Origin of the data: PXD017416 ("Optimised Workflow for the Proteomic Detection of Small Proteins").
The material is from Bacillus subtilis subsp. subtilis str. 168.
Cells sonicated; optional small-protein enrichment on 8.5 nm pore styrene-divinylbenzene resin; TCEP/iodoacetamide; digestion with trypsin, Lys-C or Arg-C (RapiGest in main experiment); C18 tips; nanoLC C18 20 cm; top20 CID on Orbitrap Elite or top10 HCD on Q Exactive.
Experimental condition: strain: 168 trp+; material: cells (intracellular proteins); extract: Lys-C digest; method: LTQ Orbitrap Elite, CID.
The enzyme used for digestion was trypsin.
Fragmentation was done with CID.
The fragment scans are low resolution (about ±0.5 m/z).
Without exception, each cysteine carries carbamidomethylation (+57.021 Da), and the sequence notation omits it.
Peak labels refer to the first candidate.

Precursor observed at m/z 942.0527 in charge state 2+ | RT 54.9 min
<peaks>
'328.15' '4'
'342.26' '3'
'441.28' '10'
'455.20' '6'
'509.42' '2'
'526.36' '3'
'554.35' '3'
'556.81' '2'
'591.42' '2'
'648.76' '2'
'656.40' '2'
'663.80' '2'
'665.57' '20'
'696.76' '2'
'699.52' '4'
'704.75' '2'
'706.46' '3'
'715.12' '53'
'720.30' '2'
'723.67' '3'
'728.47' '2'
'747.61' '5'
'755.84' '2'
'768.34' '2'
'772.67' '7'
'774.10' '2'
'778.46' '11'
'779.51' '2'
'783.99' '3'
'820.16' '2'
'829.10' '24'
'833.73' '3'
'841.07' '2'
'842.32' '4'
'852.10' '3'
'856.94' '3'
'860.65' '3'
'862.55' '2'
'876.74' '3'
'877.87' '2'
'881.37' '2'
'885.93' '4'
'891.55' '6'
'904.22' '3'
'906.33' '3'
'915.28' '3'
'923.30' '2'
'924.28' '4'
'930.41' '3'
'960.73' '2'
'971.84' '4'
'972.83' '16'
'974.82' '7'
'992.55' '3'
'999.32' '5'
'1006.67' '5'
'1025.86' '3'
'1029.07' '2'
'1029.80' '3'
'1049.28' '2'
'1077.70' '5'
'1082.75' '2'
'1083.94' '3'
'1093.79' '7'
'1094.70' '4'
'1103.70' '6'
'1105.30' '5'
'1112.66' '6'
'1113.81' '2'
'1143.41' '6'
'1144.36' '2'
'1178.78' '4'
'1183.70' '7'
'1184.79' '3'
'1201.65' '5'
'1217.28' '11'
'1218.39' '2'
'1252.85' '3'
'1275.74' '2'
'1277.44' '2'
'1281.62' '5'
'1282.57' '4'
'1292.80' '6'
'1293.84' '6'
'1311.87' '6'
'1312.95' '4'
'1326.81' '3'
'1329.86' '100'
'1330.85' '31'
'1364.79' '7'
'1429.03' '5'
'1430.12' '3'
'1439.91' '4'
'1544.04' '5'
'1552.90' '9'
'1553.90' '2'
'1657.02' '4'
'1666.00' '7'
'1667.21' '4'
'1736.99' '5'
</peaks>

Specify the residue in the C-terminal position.
Lysine, i.e. K.

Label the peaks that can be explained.
526.36 -> a5, 554.35 -> b5, 591.42 -> y5, 665.57 -> y11++, 715.12 -> y12++, 747.61 -> y6, 829.10 -> y14++, 860.65 -> y7, 891.55 -> b8-H2O, 1103.70 -> y9, 1275.74 -> b11-NH3, 1292.80 -> b11, 1311.87 -> y11-H2O, 1312.95 -> y11-H2O iso1, 1329.86 -> y11, 1330.85 -> y11 iso1, 1439.91 -> b12, 1552.90 -> b13, 1553.90 -> b13 iso1, 1657.02 -> y14, 1666.00 -> b14, 1736.99 -> b15

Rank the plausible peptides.
LIIDVPEENLRFILAK
Est. probability: 99%
Other possibilities: nothing close

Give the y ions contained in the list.
y5, y6, y7, y9, y11, y12 and y14.